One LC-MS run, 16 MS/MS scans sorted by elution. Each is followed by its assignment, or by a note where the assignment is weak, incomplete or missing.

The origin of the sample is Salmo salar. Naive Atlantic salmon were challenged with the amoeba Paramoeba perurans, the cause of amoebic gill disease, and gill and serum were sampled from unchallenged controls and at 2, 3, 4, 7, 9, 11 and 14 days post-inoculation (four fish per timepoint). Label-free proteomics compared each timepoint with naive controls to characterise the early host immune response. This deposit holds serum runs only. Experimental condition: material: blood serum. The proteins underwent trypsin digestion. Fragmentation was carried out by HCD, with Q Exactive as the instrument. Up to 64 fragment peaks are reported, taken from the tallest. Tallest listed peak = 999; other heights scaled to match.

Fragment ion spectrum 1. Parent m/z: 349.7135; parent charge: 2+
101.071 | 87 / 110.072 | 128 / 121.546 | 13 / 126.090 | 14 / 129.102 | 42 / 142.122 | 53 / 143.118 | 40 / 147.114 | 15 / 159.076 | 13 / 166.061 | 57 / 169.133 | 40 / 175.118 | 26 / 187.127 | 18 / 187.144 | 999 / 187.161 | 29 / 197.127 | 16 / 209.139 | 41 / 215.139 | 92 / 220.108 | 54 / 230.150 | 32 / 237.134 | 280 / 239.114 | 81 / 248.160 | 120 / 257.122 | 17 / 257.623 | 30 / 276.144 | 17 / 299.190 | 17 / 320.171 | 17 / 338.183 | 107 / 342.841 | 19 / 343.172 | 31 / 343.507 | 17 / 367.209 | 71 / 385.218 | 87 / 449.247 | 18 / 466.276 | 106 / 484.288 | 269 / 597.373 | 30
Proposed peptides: no confident match
Measured neutral mass: 697.412 Da

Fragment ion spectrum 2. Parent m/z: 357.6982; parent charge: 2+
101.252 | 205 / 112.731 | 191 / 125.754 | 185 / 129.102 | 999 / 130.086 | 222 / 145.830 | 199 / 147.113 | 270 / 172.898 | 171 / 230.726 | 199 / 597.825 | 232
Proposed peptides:
#1 KNGNGPK, probability 35%
#2 other, probability 65%
Measured neutral mass: 713.382 Da
Annotation:
129.102	y1-H2O
130.086	y1-NH3
147.113	y1

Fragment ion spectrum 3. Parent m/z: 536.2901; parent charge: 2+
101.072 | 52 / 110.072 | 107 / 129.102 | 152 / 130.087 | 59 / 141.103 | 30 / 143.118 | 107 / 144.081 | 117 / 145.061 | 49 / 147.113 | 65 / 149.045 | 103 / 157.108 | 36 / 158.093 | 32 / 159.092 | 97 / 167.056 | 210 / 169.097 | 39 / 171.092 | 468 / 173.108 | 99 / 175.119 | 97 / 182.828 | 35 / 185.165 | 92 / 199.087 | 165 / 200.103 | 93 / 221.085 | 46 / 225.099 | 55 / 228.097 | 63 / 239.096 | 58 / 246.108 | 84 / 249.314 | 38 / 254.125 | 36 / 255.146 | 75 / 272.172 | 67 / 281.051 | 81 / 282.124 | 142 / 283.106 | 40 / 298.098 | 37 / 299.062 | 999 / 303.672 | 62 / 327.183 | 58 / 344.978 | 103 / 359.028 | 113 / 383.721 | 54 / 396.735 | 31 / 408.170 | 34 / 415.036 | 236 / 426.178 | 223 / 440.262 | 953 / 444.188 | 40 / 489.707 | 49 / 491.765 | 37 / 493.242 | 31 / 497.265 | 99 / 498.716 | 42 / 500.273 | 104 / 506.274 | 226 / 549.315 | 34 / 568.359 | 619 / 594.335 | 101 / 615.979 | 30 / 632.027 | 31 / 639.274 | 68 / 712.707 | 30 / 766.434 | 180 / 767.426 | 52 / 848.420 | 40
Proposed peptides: none found
Measured neutral mass: 1070.566 Da

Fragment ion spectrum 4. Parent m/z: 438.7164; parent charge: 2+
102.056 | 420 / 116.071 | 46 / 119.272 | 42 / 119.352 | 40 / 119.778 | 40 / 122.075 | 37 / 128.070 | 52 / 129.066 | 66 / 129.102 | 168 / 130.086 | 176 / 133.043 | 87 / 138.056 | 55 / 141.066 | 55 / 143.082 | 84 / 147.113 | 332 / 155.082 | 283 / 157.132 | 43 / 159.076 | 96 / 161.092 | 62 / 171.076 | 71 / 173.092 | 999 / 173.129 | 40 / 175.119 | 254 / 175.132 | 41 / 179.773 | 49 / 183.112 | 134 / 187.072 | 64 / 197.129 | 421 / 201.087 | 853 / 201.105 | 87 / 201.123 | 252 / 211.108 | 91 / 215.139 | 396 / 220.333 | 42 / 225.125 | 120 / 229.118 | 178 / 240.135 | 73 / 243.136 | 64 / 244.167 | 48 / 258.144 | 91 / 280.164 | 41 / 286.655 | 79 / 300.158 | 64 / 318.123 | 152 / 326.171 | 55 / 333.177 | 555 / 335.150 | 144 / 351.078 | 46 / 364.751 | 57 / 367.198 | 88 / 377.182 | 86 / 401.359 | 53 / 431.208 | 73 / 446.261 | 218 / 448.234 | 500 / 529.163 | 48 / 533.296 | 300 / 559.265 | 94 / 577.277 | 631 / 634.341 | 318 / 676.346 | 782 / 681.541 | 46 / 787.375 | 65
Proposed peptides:
#1 AEVELC[+57.0215]R, probability 85%
#2 other, probability 15%
Measured neutral mass: 875.418 Da
Annotation:
102.056	imm(E)
133.043	imm(C(cam))
173.092	a2
175.119	y1
201.087	b2
201.123	int EV-CO
211.108	int EV-H2O
215.139	int EL-CO
225.125	int EL-H2O
229.118	int EV
243.136	int EL
300.158	b3
318.123	y2-NH3
335.150	y2
431.208	y3-NH3
448.234	y3
559.265	y4-H2O
577.277	y4
676.346	y5
787.375	y6-H2O

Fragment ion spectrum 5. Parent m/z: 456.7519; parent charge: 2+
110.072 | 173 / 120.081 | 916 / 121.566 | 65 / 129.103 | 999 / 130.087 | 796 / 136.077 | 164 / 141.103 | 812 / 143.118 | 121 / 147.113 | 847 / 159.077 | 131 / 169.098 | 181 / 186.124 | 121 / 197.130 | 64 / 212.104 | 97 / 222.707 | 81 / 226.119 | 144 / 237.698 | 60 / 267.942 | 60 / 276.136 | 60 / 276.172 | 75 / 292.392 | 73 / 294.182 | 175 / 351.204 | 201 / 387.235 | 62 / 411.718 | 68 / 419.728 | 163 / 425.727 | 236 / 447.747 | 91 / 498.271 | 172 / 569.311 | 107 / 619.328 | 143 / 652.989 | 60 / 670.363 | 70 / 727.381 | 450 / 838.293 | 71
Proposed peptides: not identified
Measured neutral mass: 911.489 Da

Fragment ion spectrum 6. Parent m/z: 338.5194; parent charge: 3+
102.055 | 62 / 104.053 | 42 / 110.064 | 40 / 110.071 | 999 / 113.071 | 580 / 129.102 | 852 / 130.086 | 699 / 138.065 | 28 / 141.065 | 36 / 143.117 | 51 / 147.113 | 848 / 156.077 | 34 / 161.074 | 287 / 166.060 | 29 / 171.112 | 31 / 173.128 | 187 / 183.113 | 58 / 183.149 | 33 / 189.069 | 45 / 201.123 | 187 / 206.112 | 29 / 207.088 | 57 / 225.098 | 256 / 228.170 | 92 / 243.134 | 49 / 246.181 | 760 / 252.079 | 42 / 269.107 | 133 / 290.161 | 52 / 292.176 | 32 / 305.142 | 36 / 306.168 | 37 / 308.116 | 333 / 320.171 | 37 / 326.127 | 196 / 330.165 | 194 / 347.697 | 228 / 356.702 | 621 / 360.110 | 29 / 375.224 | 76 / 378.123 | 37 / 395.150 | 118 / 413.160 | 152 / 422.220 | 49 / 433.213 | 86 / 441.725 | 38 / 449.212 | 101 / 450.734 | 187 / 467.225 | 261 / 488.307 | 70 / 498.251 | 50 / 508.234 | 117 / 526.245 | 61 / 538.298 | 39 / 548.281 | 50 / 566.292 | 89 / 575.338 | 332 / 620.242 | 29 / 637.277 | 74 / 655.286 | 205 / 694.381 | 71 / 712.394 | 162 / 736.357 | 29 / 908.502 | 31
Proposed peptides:
#1 LGMHSIEVK, probability 99%
Measured neutral mass: 1012.536 Da
Annotation:
102.055	imm(E)
104.053	imm(M)
110.071	imm(H)
129.102	y1-H2O
130.086	y1-NH3
143.117	a2
147.113	y1
161.074	int GM-CO
171.112	b2
173.128	int SI-CO
183.113	int SI-H2O
189.069	int GM
201.123	int SI
207.088	int HS-H2O
225.098	int HS
228.170	y2-H2O
243.134	int IE
246.181	y2
269.107	int MH
320.171	b6²⁺
326.127	int GMH
330.165	int SIE
347.697	y6-H2O²⁺
356.702	y6²⁺
375.224	y3
413.160	int GMHS
422.220	y7²⁺
441.725	y8-H2O²⁺
450.734	y8²⁺
467.225	int HSIE
488.307	y4
498.251	a5
508.234	b5-H2O
526.245	b5
575.338	y5
694.381	y6-H2O
712.394	y6

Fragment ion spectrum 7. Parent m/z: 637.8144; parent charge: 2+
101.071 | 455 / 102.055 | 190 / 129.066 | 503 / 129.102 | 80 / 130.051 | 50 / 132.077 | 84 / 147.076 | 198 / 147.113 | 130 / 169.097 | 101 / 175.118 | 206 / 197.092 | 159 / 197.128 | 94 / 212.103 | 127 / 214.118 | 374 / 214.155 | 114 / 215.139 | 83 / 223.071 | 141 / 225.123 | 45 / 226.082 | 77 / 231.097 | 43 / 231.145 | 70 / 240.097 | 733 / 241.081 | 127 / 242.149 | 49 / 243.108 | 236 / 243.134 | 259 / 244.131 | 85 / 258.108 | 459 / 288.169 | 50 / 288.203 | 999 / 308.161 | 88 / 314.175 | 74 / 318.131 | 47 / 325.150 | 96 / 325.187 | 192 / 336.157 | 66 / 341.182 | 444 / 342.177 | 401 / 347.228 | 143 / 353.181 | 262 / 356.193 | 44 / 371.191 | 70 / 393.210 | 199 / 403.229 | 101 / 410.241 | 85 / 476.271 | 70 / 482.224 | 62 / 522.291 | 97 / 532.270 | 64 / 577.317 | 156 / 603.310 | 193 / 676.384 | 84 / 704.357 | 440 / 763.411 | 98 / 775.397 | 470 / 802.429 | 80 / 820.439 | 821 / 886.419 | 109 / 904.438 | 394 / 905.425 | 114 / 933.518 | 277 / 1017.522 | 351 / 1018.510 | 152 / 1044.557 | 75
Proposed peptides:
#1 EQLEATAEDLR, probability 99%
Measured neutral mass: 1273.614 Da
Annotation:
101.071	imm(Q)
102.055	a1
175.118	y1
214.155	int QL-CO
215.139	int LE-CO
225.123	int LE-H2O
240.097	b2-H2O
241.081	b2-NH3
242.149	int QL
243.134	int LE
244.131	int ATA
258.108	b2
288.203	y2
353.181	b3-H2O
371.191	b3
403.229	y3
482.224	b4-H2O
532.270	y4
603.310	y5
704.357	y6
775.397	y7
886.419	y8-H2O
904.438	y8
1017.522	y9
Likely also present: VNQIGSVTESIK/2 at m/z 637.85, with y1 147.113, b2 214.118, b3 342.177, y3 347.228, y4 476.271, y5 577.317, y6 676.384, y8 820.439, y9 933.518

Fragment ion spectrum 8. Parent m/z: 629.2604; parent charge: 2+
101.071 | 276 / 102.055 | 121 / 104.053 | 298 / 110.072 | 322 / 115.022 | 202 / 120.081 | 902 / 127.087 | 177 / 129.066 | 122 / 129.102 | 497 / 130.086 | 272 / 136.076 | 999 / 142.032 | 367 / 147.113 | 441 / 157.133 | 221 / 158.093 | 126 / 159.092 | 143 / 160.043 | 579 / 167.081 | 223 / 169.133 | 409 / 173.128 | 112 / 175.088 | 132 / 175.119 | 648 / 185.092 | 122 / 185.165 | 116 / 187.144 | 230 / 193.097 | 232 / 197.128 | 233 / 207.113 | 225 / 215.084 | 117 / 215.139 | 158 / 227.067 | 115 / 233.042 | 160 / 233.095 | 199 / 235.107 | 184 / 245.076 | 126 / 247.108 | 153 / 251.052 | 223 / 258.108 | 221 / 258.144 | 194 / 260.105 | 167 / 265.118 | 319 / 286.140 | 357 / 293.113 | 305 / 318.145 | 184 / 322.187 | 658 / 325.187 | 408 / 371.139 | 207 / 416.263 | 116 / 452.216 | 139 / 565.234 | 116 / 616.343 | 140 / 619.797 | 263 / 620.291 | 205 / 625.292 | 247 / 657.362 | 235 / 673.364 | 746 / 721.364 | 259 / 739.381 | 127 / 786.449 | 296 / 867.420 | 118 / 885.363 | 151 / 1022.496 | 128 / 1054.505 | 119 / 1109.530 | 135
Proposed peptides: none found
Measured neutral mass: 1256.506 Da

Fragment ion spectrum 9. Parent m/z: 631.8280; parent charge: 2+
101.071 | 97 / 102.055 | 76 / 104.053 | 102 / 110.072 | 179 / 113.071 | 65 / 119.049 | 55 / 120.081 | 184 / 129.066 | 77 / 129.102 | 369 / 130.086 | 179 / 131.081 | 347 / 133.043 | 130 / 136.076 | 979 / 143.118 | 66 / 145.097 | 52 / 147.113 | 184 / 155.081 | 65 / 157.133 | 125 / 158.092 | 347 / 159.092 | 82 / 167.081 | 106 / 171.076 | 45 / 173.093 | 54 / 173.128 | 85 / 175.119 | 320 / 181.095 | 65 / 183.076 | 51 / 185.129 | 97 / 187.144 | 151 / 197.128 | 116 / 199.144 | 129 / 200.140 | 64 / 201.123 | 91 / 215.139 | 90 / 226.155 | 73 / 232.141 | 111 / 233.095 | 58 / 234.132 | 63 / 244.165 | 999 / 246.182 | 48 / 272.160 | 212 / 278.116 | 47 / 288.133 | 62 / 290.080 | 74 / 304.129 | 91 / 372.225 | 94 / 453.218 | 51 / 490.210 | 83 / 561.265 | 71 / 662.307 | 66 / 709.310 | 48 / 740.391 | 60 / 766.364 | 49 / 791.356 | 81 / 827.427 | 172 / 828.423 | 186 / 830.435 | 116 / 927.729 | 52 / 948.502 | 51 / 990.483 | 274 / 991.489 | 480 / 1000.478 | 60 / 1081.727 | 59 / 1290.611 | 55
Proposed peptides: no reliable match
Measured neutral mass: 1261.641 Da

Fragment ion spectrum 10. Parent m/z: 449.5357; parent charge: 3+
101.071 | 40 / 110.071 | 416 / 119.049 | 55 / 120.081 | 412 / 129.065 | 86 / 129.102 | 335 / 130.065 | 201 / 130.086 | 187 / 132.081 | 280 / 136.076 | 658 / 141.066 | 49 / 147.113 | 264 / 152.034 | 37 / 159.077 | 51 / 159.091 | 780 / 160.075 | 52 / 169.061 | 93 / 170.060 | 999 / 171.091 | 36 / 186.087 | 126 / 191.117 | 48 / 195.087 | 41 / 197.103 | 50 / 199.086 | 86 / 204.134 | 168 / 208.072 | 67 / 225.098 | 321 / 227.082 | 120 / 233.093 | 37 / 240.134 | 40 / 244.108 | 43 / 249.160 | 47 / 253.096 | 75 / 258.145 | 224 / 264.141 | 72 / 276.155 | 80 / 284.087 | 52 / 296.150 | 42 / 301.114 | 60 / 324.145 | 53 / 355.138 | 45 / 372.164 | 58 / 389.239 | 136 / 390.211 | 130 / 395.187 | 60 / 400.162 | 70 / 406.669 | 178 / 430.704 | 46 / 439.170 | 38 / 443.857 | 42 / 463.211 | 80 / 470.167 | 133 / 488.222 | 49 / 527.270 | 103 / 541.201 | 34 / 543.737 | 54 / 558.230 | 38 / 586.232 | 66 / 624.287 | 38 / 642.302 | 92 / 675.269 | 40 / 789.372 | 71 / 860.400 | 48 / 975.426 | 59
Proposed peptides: no reliable match
Measured neutral mass: 1345.585 Da

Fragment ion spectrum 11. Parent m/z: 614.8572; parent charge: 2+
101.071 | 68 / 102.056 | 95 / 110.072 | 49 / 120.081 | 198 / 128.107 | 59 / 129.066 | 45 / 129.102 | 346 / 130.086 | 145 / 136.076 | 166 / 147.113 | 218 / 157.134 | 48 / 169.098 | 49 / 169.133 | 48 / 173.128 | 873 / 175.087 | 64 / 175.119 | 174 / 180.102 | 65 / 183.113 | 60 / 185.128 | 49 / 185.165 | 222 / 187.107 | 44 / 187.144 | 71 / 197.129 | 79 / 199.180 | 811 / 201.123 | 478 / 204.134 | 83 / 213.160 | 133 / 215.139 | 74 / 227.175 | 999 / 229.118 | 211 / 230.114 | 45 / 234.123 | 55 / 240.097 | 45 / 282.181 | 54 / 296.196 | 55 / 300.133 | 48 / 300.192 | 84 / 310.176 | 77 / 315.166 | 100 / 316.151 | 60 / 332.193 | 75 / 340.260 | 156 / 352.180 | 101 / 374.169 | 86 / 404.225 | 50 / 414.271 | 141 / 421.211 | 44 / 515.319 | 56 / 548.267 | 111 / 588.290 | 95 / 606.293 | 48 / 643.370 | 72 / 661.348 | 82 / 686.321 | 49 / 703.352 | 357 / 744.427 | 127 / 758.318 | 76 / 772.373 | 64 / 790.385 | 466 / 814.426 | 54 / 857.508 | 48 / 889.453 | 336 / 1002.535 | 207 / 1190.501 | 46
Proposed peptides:
#1 LLLVC[+57.0215]DVALGR, probability 70%
#2 other, probability 30%
Measured neutral mass: 1227.700 Da
Annotation:
175.119	y1
199.180	a2
227.175	b2
340.260	b3
772.373	y7-H2O
790.385	y7
889.453	y8
1002.535	y9
Likely also present: IADKLEGSIEQITDQGK/3 at m/z 615.66, with y1 147.113, b2 185.128, y2 204.134, y3 332.193, y5 548.267, y6 661.348, b8 814.426

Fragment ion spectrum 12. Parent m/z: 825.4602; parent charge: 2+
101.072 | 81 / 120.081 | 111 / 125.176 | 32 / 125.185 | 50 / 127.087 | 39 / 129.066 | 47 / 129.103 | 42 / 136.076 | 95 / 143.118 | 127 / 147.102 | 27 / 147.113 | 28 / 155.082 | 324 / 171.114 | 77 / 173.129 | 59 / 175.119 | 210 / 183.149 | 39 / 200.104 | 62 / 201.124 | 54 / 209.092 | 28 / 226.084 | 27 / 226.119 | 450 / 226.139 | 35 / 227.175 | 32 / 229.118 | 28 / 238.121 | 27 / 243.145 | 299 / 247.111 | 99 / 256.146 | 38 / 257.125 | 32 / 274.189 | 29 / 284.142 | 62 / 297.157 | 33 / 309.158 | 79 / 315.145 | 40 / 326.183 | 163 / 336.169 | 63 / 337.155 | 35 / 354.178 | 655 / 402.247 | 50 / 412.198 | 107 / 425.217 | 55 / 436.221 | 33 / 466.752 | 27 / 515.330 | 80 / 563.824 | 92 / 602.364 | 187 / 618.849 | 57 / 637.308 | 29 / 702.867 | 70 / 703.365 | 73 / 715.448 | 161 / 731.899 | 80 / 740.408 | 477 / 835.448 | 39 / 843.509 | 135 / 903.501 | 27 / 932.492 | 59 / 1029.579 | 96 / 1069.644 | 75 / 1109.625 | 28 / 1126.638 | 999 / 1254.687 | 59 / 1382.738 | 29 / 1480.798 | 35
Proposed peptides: no peptide assigned
Measured neutral mass: 1648.906 Da

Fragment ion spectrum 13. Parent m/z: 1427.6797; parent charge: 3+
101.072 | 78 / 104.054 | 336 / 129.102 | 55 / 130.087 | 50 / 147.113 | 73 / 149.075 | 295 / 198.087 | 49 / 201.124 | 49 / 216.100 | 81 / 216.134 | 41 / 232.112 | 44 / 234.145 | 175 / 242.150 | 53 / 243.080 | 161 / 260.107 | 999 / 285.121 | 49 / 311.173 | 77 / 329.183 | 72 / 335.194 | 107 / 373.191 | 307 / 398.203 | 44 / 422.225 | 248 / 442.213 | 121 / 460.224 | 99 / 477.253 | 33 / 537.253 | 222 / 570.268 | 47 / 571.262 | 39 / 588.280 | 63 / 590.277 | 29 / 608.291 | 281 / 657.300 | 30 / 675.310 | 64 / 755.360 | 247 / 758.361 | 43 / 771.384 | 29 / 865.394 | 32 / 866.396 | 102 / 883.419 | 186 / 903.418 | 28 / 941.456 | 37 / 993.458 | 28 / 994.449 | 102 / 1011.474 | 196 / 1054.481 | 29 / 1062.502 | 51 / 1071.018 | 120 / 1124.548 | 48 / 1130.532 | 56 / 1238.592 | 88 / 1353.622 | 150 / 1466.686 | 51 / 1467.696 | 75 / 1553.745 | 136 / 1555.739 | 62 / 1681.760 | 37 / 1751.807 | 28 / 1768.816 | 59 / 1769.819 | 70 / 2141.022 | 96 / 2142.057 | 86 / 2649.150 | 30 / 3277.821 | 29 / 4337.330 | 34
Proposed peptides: unidentified
Measured neutral mass: 4280.017 Da

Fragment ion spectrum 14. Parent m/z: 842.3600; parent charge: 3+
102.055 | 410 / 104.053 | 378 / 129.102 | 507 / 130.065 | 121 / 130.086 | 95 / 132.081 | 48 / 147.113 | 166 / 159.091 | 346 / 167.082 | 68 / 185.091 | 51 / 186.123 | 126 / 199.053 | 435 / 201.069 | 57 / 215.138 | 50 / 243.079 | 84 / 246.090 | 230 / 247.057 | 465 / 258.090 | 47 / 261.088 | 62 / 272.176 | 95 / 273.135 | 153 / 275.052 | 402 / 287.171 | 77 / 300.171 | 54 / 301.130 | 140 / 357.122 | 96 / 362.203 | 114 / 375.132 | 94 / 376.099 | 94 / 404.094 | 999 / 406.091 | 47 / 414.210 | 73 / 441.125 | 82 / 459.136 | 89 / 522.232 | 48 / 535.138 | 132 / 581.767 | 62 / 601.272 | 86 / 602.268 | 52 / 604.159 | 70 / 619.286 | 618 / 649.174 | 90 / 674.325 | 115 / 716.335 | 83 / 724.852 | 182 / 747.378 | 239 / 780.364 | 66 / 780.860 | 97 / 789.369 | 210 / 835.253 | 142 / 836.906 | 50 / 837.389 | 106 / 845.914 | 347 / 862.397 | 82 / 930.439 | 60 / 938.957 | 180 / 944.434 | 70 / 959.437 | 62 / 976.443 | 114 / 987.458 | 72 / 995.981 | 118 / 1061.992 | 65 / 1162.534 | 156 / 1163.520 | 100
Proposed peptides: unassigned
Measured neutral mass: 2524.058 Da

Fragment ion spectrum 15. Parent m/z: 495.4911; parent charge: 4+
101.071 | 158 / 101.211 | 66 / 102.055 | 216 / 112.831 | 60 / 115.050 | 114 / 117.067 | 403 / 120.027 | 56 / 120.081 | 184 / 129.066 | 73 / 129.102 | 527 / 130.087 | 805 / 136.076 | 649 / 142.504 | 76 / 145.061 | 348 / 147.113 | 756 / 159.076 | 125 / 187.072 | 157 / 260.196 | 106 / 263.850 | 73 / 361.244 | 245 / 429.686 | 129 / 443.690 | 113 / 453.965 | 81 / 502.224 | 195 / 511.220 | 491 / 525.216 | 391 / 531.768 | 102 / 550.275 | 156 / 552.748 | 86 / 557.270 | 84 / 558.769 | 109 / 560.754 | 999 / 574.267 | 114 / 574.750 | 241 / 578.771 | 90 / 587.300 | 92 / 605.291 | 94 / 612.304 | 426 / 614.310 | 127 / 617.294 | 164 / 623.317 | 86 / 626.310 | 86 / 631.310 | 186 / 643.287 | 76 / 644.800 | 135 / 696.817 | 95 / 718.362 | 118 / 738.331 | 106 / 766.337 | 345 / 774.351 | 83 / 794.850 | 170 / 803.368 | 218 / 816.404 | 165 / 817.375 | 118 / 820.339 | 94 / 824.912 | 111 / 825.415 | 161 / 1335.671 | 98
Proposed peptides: no peptide assigned
Measured neutral mass: 1977.935 Da

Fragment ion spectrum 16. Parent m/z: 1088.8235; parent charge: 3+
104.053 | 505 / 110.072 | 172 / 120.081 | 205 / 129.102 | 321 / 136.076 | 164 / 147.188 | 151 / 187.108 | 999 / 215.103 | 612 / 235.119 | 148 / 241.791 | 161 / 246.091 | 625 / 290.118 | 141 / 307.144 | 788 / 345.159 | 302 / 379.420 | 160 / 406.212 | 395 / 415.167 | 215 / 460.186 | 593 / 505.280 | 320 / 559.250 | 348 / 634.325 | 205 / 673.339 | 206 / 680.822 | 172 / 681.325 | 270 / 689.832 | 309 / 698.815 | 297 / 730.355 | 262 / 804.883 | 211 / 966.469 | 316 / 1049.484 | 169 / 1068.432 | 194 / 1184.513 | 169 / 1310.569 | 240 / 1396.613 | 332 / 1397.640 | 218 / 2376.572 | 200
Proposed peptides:
#1 DVMNVFPHISHTVMMEPDSMGQFEVVC[+57.0215]K, probability 90%
Measured neutral mass: 3263.449 Da
Annotation:
104.053	imm(M)
110.072	imm(H)
120.081	imm(F)
129.102	y1-H2O
187.108	a2
215.103	b2
235.119	int PH
246.091	int MN
290.118	y2-NH3
307.144	y2
345.159	int VMN
406.212	y3
460.186	b4
505.280	y4
559.250	b5
634.325	y5
673.339	int PHISHT
680.822	b12-H2O²⁺
681.325	b12-NH3²⁺
689.832	b12²⁺
698.815	y12²⁺
730.355	b13-H2O²⁺
804.883	b14²⁺
966.469	y8
1396.613	y12